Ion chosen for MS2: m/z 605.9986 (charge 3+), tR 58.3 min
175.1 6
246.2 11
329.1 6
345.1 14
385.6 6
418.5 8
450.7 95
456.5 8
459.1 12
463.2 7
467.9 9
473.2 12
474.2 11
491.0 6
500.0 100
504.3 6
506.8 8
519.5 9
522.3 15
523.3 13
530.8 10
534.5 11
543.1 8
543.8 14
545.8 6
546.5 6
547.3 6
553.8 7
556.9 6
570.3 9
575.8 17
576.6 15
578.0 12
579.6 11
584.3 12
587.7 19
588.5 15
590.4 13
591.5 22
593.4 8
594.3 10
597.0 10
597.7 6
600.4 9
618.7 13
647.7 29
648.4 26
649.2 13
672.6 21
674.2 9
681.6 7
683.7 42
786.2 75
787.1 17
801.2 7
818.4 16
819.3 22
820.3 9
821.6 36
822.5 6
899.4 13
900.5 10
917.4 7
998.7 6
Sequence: [TMTpro]-ASPPLEVSEEQVAR (confidence 0.99)
Molecular formula: C72[13C]7H131N19[15N]2O27
Backbone bonds with an ion: 7 of 13
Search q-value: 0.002
Taxon: Mus musculus
Labelled peaks:
175.1 6 y1
246.2 11 y2
329.1 6 unassigned
345.1 14 y3
385.6 6 unassigned
418.5 8 unassigned
450.7 95 unassigned
456.5 8 unassigned
459.1 12 y8++
463.2 7 b2
467.9 9 unassigned
473.2 12 y4
474.2 11 unassigned
491.0 6 unassigned
500.0 100 b7++
504.3 6 unassigned
506.8 8 unassigned
519.5 9 unassigned
522.3 15 unassigned
523.3 13 unassigned
530.8 10 unassigned
534.5 11 b8-H2O++
543.1 8 unassigned
543.8 14 unassigned
545.8 6 unassigned
546.5 6 unassigned
547.3 6 unassigned
553.8 7 unassigned
556.9 6 unassigned
570.3 9 unassigned
575.8 17 unassigned
576.6 15 unassigned
578.0 12 unassigned
579.6 11 unassigned
584.3 12 y5-H2O
587.7 19 unassigned
588.5 15 unassigned
590.4 13 unassigned
591.5 22 unassigned
593.4 8 unassigned
594.3 10 unassigned
597.0 10 unassigned
597.7 6 unassigned
600.4 9 unassigned
618.7 13 unassigned
647.7 29 unassigned
648.4 26 unassigned
649.2 13 unassigned
672.6 21 b10++
674.2 9 unassigned
681.6 7 unassigned
683.7 42 unassigned
786.2 75 b12++
787.1 17 unassigned
801.2 7 y7-NH3
818.4 16 y7
819.3 22 unassigned
820.3 9 unassigned
821.6 36 b13++
822.5 6 unassigned
899.4 13 b6
900.5 10 b6 M+1
917.4 7 y8
998.7 6 b7

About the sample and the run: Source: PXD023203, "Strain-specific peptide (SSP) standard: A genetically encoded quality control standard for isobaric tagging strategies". Sample organism: Mus musculus. The sample: material: liver; mixed channels: liver from 8 mouse strains (129S1/SvImJ, A/J, C57BL/6J, CAST/EiJ, NOD/ShiLtJ, NZO/HlLtJ, PWK/PhJ, WSB/EiJ). Cleavage enzyme: trypsin. Mass spectrometer Orbitrap Eclipse, fragmentation CID. Fragments were measured at unit resolution, so match them within 0.5 m/z.